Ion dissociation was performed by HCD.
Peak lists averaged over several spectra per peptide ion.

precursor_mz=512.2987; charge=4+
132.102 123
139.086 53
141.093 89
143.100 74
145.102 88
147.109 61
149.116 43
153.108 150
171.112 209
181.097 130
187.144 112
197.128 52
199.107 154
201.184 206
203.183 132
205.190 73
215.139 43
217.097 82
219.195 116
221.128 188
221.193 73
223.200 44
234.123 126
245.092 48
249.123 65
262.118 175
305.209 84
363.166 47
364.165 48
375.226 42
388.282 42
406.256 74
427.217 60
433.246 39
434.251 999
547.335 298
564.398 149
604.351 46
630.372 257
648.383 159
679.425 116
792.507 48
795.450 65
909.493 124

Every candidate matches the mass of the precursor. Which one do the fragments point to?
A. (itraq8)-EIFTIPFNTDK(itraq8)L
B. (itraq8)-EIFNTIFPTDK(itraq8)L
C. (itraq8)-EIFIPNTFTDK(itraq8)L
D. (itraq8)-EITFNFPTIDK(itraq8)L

Choice D ((itraq8)-EITFNFPTIDK(itraq8)L). Matched fragment ions of the b and y series: 6 for A, 6 for B, 5 for C and 9 for D.

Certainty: 0.99
Ions assigned: 132.102 = y1 +L; 564.398 = y2 +K(itraq8); 679.425 = y3 +D; 792.507 = y4 +I; 434.251 = b1 +(itraq8)-E; 547.335 = b2 +I; 648.383 = b3 +T; 795.450 = b4 +F; 909.493 = b5 +N; 630.372 = b3-H2O; 406.256 = a1; 171.112 = internal PT-CO; 181.097 = internal PT-H2O; 187.144 = internal IT-CO; 197.128 = internal IT-H2O; 199.107 = internal PT; 215.139 = internal IT; 221.128 = internal TF-CO; 234.123 = internal FN-CO; 249.123 = internal TF; 262.118 = internal FN; 363.166 = internal TFN; 427.217 = internal PTID; 305.209 = intact tag